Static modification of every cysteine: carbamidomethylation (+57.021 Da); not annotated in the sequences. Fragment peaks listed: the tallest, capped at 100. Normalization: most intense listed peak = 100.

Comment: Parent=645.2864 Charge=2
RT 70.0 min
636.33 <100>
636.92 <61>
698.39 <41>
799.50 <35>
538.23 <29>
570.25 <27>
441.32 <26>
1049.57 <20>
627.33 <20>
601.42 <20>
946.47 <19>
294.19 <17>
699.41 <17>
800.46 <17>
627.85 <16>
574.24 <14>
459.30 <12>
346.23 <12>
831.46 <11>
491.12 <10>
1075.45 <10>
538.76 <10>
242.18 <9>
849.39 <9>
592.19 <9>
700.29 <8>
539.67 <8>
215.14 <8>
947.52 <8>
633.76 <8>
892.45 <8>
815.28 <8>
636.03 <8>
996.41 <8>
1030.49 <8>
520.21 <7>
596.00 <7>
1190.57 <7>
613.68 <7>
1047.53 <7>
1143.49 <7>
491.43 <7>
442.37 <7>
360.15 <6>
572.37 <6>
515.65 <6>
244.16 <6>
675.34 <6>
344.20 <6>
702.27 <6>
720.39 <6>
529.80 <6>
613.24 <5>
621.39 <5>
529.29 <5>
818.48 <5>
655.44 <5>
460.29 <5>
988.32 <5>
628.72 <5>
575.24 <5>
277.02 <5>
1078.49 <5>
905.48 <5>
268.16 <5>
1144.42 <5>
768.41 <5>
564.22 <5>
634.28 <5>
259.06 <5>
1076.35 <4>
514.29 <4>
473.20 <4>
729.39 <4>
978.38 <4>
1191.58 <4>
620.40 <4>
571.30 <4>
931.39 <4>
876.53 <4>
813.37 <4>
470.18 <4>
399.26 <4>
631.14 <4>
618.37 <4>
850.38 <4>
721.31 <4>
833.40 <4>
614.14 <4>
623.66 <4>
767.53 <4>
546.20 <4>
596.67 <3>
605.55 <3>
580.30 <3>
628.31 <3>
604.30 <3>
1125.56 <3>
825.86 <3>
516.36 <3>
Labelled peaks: 215.14 (b2), 294.19 (y2), 344.20 (b3), 441.32 (y3), 442.37 (y3 isotope), 473.20 (b4-H2O), 491.12 (b4), 538.23 (y9++), 564.22 (a5), 570.25 (y4), 571.30 (y4 isotope), 574.24 (b5-H2O), 575.24 (b5-H2O isotope), 592.19 (b5), 636.33 (parent-H2O++), 698.39 (y6), 699.41 (y6 isotope), 702.27 (b7-H2O), 720.39 (b7), 799.50 (y7), 800.46 (y7 isotope), 849.39 (b8), 850.38 (b8 isotope), 946.47 (y8), 947.52 (y8 isotope), 978.38 (b9-H2O), 996.41 (b9), 1075.45 (y9), 1076.35 (y9 isotope), 1125.56 (b10-H2O), 1143.49 (b10), 1144.42 (b10 isotope), 1190.57 (y10), 1191.58 (y10 isotope)
Plausible peptides:
#1 VDEM(+15.99)TGAEFFK | very strong, 99%
PTMs: oxidation on M4; Monoisotopic mass: 1288.5646 Da; Precursor error: -4.9 ppm; Share of listed intensity explained: 50%; Bond coverage: 9 of 10; Source protein: Rab GDP dissociation inhibitor (AB1Y20_017789, A0AB34JPE9); Species: Prymnesium parvum; Neutral mass: 1288.558 Da; Residues whose order the peaks leave open: G6-A7

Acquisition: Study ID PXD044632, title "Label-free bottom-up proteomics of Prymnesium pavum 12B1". Biological source: Prymnesium parvum. Sample conditions: strain: 12B1; material: lyophilized cell pellet; extract: tryptic peptides (urea/SDS lysate). Digestion: trypsin. Instrument used: Orbitrap Fusion. Fragmentation used: CID. Low-resolution MS/MS; allow 0.5 m/z on fragment masses.